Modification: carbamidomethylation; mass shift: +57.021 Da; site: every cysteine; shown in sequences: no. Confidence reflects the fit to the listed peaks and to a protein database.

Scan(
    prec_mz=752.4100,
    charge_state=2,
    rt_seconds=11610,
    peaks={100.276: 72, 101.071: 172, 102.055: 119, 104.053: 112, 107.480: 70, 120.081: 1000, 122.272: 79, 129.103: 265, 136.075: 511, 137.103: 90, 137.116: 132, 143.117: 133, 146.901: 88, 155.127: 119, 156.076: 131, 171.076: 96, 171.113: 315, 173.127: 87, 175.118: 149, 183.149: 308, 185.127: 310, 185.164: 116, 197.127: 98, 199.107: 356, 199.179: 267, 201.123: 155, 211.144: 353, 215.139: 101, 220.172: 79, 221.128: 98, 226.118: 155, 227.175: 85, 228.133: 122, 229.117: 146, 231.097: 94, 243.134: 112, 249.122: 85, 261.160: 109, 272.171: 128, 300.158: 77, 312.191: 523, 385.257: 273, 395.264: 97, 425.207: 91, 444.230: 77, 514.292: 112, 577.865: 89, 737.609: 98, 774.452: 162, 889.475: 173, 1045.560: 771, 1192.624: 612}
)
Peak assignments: 120.08 = F immonium, 1045.56 = y9, 1192.62 = y10, 312.19 = b3, 199.11 = b2, 211.14 = int. PL, 171.11 = a2, 183.15 = int. PL-CO, 385.26 = y3, 889.48 = y7, 774.45 = y6, 175.12 = y1, 272.17 = y2, 514.29 = y4, 243.13 = int. LQ[Deamidated], 261.16 = int. LF, 215.14 = int. LQ[Deamidated]-CO
Sequence: TPLFGVDFLQ[Deamidated]LPR (prob. 99%)
Formula: C72H110N16O19 | Precursor mass error: -5.2 ppm | Matched intensity: 55% | Bonds covered: 9 of 12 | Taxon: Homo sapiens | Precursor neutral mass: 1502.805 Da | Residues the ladder does not order: T1-P2, G5-V6, F8-L9

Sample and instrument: Sample species: Homo sapiens. The sample: material: formalin-fixed paraffin-embedded tumor tissue; clinical group: diffuse large B-cell lymphoma; mixed: patient tumor and super-SILAC cell line standard; extract: tryptic peptides, strong anion exchange fractionation. Proteins were digested with trypsin. Peptides were fragmented with HCD.